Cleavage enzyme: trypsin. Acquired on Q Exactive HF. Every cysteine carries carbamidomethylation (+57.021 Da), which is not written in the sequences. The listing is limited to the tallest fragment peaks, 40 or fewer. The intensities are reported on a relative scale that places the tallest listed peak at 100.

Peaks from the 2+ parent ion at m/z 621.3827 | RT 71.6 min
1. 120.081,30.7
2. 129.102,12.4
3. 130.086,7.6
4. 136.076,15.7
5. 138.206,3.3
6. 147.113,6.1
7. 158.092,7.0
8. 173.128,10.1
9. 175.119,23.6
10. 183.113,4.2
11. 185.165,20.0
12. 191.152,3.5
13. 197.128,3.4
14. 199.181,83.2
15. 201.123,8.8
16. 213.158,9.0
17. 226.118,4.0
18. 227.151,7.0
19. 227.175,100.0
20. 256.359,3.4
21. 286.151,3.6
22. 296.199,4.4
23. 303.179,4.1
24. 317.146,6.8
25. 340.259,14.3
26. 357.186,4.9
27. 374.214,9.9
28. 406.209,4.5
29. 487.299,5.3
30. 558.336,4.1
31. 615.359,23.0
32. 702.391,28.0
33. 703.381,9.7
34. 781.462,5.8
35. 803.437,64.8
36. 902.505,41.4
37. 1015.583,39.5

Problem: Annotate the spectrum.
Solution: y1-NH3 (158.092) | internal VT-CO (173.128) | y1 (175.119) | internal VT-H2O (183.113) | internal IV-CO (185.165) | a2 (199.181) | internal VT (201.123) | internal IV (213.158) | b2 (227.175) | y3-NH3 (286.151) | y3 (303.179) | internal TSGA (317.146) | b3 (340.259) | y4-NH3 (357.186) | y4 (374.214) | y5 (487.299) | y6 (558.336) | y7 (615.359) | y8 (702.391) | y9 (803.437) | y10 (902.505) | y11 (1015.583)

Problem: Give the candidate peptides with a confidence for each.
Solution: IIIVTSGAIAAGR
How sure: 0.99
Not ruled out: none in contention

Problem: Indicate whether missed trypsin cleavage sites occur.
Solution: No missed cleavages.